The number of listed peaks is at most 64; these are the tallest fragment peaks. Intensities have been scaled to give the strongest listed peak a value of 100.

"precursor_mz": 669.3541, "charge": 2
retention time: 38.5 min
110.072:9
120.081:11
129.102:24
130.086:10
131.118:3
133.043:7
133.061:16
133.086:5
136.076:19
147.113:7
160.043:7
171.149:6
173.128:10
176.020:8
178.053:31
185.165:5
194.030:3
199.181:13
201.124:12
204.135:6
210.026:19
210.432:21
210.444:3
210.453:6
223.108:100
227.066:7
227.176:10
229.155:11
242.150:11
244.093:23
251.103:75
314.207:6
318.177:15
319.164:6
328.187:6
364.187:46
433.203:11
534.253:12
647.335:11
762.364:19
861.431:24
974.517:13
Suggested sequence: SYLLVDLTDNGK
How sure: probable
Mods: none
Theoretical neutral mass: 1336.6874 Da
Mass error: +4.6 ppm
Cleavages seen: 10 of 11
Order not fixed by the main ion series: S1-Y2
Explained peaks: 129.102 y(1)-H2O | 130.086 y(1)-NH3 | 136.076 imm(Y) | 147.113 y(1) | 199.181 int LL-CO | 204.135 y(2) | 223.108 a(2) | 227.176 int LL | 251.103 b(2) | 318.177 y(3) | 328.187 int LVD | 364.187 b(3) | 433.203 y(4) | 534.253 y(5) | 647.335 y(6) | 762.364 y(7) | 861.431 y(8) | 974.517 y(9)

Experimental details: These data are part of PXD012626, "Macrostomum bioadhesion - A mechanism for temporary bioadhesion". The analysed material came from Macrostomum lignano. Sample conditions: strain: DV1; material: adhesive footprints. Peptides were produced with trypsin as the protease. Recorded with HCD fragmentation (instrument: Q Exactive).